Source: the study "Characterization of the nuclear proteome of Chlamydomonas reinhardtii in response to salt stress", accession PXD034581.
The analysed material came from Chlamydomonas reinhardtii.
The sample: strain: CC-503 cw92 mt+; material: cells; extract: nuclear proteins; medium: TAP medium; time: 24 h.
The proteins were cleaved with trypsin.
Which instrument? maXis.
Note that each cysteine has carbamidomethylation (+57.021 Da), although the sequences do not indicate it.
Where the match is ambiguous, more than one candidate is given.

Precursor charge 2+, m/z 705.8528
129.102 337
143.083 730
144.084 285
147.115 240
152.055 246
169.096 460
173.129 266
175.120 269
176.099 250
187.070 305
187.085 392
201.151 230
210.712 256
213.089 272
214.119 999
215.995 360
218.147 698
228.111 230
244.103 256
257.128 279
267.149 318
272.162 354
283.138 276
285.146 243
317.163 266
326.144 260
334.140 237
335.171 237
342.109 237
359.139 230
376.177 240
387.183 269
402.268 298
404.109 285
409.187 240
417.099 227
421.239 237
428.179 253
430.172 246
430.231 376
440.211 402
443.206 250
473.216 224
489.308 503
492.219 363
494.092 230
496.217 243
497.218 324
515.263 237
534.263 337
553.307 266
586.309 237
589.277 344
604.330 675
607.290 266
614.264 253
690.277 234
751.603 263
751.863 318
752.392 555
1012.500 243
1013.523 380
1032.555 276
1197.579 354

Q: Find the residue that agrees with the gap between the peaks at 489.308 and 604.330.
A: Taking the difference yields 115.022, in agreement with aspartate (D), residue mass 115.027.

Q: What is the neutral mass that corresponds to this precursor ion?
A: Mass (neutral) 1409.691 Da, computed as (m/z − 1.00728) × 2.

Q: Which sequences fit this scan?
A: AAAANNFFDSLAAK (confidence 0.99)

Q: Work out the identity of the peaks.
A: 129.102 [y1-H2O]; 143.083 [b2]; 147.115 [y1]; 214.119 [b3]; 218.147 [y2]; 267.149 [b4-H2O]; 272.162 [y3-NH3]; 402.268 [y4]; 409.187 [internal NFF]; 489.308 [y5]; 496.217 [b6-NH3]; 586.309 [y6-H2O]; 604.330 [y6]; 1012.500 [y9]; 1197.579 [y11]

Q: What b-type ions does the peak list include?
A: b2 and b3.

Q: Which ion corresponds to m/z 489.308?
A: Peak m/z 489.308 -> y5: the last 5 residues (SLAAK), charge 1+.